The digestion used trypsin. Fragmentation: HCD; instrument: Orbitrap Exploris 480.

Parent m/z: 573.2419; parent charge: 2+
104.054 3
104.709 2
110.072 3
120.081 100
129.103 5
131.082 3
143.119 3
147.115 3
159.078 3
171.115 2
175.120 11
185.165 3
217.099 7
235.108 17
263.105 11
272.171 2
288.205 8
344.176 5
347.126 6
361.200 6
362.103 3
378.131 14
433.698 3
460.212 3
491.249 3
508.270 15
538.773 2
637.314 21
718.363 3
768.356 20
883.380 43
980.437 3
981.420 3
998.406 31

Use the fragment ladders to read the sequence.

The precursor sits at m/z 573.2419 with charge 2+, so the neutral mass is 1144.469 Da.

y ladder as read from the C-terminus, with water plus a proton (19.018) as the base:
y1 175.120: +156.102 = R
y2 361.200: +186.080 = W
y3 508.270: +147.070 = F
y4 637.314: +129.044 = E
y5 768.356: +131.042 = M
y6 883.380: +115.024 = D
y7 998.406: +115.026 = D
Going from the last y ion to the whole peptide (MH+): 147.07 = F

The b series goes from the N-terminus, and its starting value is a proton (1.007):
b2 263.105: +262.098 = a mass that would fit D + F, or M + M
b3 378.131: +115.026 = D

Calculated mass 1144.465 Da; matched peptide FDDMEFWR.

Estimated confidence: confident
What each peak is: 175.12: y1, 361.20: y2, 508.27: y3, 637.31: y4, 768.36: y5, 883.38: y6, 998.41: y7, 263.11: b2, 378.13: b3, 344.18: y2-NH3, 235.11: a2, 362.10: internal DDM, 104.05: immonium M, 120.08: immonium F